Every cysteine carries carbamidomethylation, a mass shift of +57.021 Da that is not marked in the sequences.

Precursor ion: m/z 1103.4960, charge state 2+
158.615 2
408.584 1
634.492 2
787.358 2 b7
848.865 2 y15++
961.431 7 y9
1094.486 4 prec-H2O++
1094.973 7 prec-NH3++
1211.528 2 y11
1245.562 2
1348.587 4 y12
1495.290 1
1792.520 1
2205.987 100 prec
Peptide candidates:
* [Gln->pyro-Glu]-QVGLENYAHSYPDELSGGMR, 90%
Chemical formula: C95H140N26O33S | Precursor error: -1.0 ppm | Intensity explained: 94% | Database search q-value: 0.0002 | Protein match: Glycine betaine/proline betaine transport system ATP-binding protein ProV (proV, P14175) | Protein positions: 151-170 | Observed mass: 2204.977 Da | Order not fixed by the main ion series: Q1-E5, N6-Y7, S10-Y11, P12-R20

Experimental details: The sample was prepared from Escherichia coli. Minicells purified and lysed; anti-GFP pull-down of MS2-GFP-bound mRNA-protein complexes; on-bead trypsin digestion, C18 stage tips; nano-UPLC (Easy-nLC1000) 240-min gradient on Q Exactive Plus, HCD; MaxQuant/Perseus analysis. Recorded for this sample: strain: chi1488 (minicell-producing); material: minicells (cell poles); extract: anti-GFP pull-down of MS2-GFP-bound RNA, on-bead tryptic digest. Protease: trypsin. Spectra from Q Exactive Plus. Fragments with a clear isotope pattern were recalculated as singly charged ions.